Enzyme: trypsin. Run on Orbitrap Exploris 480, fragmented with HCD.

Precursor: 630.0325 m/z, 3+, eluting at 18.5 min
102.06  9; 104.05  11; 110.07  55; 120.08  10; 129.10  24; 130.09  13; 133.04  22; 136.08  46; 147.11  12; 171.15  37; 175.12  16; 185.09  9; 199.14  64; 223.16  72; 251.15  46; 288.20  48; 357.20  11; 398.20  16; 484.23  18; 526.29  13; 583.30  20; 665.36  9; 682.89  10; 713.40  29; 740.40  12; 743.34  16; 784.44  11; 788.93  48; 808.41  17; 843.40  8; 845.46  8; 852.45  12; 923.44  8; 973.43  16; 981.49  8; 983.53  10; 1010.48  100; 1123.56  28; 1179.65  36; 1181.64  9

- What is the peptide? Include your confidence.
  VVLPN(deam)GKPVAQAPLQEAR
Confidence: 0.99
Runners-up: nothing close

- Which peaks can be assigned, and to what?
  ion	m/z
b2	199.14
y15(2+)	788.93
a2	171.15
y11	1179.65
y6	713.40
int. PN(deam)GK	398.20
y1	175.12
y15(3+)	526.29
y14(2+)	740.40
y7	784.44
y6(2+)	357.20
y9	983.53
y13(2+)	682.89
E immonium	102.06
y16(2+)	845.46